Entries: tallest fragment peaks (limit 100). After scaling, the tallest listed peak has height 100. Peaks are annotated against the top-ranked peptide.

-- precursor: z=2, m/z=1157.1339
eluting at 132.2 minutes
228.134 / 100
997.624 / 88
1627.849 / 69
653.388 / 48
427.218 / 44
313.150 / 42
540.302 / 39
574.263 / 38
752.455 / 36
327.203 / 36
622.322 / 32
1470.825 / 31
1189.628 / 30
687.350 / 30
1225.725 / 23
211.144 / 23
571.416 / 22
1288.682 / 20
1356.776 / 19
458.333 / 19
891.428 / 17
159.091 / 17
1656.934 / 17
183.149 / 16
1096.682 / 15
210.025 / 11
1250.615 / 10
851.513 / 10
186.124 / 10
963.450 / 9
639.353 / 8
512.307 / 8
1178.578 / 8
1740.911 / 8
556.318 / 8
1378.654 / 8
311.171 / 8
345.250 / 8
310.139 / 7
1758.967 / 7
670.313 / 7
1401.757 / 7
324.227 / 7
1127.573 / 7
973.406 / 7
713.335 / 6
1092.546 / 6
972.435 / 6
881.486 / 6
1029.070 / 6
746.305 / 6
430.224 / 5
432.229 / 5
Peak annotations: 345.250 = y3+ +VVK, 458.333 = y4+ +L, 571.416 = y5+ +L, 997.624 = y9+, 1096.682 = y10+ +V, 1225.725 = y11+ +E, 1356.776 = y12+ +M, 1470.825 = y13+ +N, 228.134 = b2+ +LN, 327.203 = b3+ +V, 556.318 = b5+ +QT, 1740.911 = y15-NH3+, 639.353 = b6-H2O+, 427.218 = int(EVPT), 540.302 = int(PTEVL), 653.388 = int(PTEVLL), 159.091 = imm W
Rank 1: LNVQTTWNMEVPTEVLLVVK (secure)
Molecular formula: C105H173N25O31S
Precursor mass error: +3.6 ppm
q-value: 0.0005
Taxon: Salmo salar
Order not shown by the fragments: L1-N2, Q4-T5, T6-W7, P12-V15, V18-K20

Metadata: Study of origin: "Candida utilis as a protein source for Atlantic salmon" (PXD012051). The biological source of the sample is Salmo salar. The sample: material: blood plasma. Proteolysis was carried out with trypsin. For these measurements the instrument was Q Exactive.